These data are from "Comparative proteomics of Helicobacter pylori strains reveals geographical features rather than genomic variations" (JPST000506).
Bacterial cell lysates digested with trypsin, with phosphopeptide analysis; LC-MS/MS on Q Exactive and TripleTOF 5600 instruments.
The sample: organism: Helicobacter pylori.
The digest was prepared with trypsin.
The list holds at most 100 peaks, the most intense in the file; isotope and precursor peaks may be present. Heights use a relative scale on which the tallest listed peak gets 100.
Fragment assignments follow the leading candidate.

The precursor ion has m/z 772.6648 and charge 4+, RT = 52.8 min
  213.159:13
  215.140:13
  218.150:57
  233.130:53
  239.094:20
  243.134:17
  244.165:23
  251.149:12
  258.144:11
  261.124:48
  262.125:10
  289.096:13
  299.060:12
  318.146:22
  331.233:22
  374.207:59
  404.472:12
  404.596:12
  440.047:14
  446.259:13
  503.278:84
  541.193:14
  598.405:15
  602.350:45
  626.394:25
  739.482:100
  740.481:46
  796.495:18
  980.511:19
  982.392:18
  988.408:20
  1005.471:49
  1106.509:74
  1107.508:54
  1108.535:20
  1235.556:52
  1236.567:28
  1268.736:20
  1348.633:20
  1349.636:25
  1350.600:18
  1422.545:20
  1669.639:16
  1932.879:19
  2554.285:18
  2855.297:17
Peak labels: y2 at 218.150, y3 at 331.233, y4 at 446.259, y5 at 503.278, y6 at 602.350, y9 at 1005.471, y10 at 1106.509, y11 at 1235.556, y12 at 1348.633, y5-H2O++ at 243.134, internal-PYL at 374.207, y10 M+1 at 1107.508, y11 M+1 at 1236.567, y12 M+1 at 1349.636
Putative IDs: {"GQVITLIGKDEVPYLILETDC[Carbamidomethyl]QVGDIAK": "high, 90%"}
Modified residues: carbamidomethylation on C21
Elemental formula: C137H227N33O45S
Monoisotopic mass: 3086.6210 Da
Precursor error: +3.0 ppm
Explained intensity: 46%
Bonds covered: 9 of 27
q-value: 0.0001
Protein's organism: Helicobacter pylori
Measured neutral mass: 3086.630 Da
Order taken from the database: G1-I16, D20-Q22, A27-K28